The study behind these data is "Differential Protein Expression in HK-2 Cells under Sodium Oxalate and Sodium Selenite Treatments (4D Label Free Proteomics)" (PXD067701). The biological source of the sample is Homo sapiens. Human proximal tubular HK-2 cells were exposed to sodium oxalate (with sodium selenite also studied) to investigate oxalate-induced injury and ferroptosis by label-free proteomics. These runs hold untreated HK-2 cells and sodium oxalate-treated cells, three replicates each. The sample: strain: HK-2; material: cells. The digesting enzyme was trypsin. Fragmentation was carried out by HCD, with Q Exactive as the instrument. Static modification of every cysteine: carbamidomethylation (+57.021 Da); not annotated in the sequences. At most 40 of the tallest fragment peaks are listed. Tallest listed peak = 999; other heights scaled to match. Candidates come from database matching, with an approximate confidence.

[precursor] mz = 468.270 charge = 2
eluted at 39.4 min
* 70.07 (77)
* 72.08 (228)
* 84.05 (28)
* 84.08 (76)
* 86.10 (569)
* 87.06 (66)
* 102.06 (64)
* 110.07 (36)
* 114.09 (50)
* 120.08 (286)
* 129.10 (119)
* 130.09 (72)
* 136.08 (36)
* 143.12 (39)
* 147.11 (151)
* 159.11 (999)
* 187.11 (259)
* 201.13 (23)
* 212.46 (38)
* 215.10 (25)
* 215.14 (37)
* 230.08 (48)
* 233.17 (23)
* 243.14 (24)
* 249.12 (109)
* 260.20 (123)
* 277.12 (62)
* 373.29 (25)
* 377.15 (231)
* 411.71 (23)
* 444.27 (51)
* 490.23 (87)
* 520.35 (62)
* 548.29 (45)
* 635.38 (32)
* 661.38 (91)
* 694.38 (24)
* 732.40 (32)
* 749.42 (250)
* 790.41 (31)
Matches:
#1 SVNDFIIK, probability 99%
Elemental formula: C43H70N10O13
Share of listed intensity explained: 78%
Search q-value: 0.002
Peptide ends: one end was not made by the enzyme
Peak labels: y1+ = 147.11 | y2+ = 260.20 | y3+ = 373.29 | y4+ = 520.35 | y5+ = 635.38 | y6+ = 749.42 | b2+ = 187.11 | y1-H2O+ = 129.10 | y1-NH3+ = 130.09 | y6-NH3+ = 732.40 | a2+ = 159.11 | internal ND = 230.08 | internal NDF = 377.15 | imm. V = 72.08 | imm. K-NH3 = 84.08 | imm. L/I = 86.10 | imm. N = 87.06 | imm. F = 120.08